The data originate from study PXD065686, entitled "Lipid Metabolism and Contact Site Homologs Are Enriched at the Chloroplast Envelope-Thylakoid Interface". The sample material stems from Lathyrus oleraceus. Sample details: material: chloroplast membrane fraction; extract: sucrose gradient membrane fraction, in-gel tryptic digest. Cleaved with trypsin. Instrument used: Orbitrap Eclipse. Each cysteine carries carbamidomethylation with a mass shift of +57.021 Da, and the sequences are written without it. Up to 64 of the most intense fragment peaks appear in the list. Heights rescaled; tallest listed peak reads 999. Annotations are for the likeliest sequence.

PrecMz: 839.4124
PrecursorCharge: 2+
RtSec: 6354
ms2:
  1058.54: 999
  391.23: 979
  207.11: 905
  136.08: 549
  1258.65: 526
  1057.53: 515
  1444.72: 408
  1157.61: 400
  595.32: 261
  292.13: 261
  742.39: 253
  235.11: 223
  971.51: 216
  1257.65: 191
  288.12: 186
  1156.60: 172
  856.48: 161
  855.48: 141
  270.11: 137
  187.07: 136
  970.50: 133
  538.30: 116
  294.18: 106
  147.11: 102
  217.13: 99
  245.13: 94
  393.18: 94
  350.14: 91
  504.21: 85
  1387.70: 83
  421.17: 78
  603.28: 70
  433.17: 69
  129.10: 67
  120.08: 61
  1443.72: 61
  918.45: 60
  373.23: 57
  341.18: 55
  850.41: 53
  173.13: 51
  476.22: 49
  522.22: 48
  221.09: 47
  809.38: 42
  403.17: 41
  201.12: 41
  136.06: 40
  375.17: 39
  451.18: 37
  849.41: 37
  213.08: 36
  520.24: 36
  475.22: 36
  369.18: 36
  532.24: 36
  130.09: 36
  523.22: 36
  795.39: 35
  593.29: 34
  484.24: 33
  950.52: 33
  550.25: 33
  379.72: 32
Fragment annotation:
mz,ion
120.08,F immonium
129.10,y1-H2O
130.09,y1-NH3
136.08,Y immonium
147.11,y1
173.13,int(TV-CO)
187.07,int(GE)
201.12,int(TV)
207.11,a2
217.13,int(FP-CO)
221.09,int(YG)
235.11,b2
245.13,int(FP)
270.11,int(GET-H2O)
288.12,int(GET)
292.13,b3
294.18,y2
350.14,int(YGE)
373.23,y3-H2O
391.23,y3
393.18,a4
421.17,b4
451.18,int(YGET)
504.21,b5-H2O
522.22,b5
538.30,y4
595.32,y5
603.28,b6-H2O
742.39,y6
795.39,y14-NH3(2+)
855.48,y7
970.50,y8
1057.53,y9
1156.60,y10
1257.65,y11
1443.72,y13
Best candidate: AYGETVSDIFGFPFK
Match confidence: 99%
Theoretical neutral mass: 1676.8086 Da
Precursor error: +1.0 ppm
Explained intensity: 64%
Cleavages seen: 13 of 14
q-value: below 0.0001
From protein: AtTam37 zinc finger domain-containing protein (KIW84_056790, A0A9D4WZA6)
Order not fixed by the main ion series: A1-Y2